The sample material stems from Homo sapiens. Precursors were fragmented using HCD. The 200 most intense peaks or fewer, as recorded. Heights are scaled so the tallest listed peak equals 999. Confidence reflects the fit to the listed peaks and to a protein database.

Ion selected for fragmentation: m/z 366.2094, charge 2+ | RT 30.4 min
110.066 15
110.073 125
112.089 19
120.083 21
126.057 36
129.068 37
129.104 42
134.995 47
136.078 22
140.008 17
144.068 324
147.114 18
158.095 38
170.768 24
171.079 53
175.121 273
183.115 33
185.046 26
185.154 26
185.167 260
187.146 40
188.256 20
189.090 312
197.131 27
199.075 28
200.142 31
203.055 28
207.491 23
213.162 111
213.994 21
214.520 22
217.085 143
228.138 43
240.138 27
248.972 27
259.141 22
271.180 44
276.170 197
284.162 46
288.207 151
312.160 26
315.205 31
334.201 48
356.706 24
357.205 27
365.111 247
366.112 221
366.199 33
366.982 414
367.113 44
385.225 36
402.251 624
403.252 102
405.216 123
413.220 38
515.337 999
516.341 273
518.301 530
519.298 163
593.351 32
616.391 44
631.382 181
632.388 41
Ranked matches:
- DTLNIR (prob. 0.95)
Calculated mass: 730.3974 Da
Precursor error: +9.4 ppm
Intensity explained: 45%
Bonds covered: 5 of 5
Residues the ladder does not order: none
Peak labels: 515.337 (y4), 402.251 (y3), 189.090 (a2), 516.341 (y4 M+1), 175.121 (y1), 288.207 (y2), 217.085 (b2), 403.252 (y3 M+1), 616.391 (y5), 271.180 (y2-NH3), 228.138 (int LN), 158.095 (y1-NH3), 385.225 (y3-NH3), 200.142 (int LN-CO), 199.075 (b2-H2O), 357.205 (prec-H2O++), 312.160 (b3-H2O), 112.089 (R-NH3 immonium)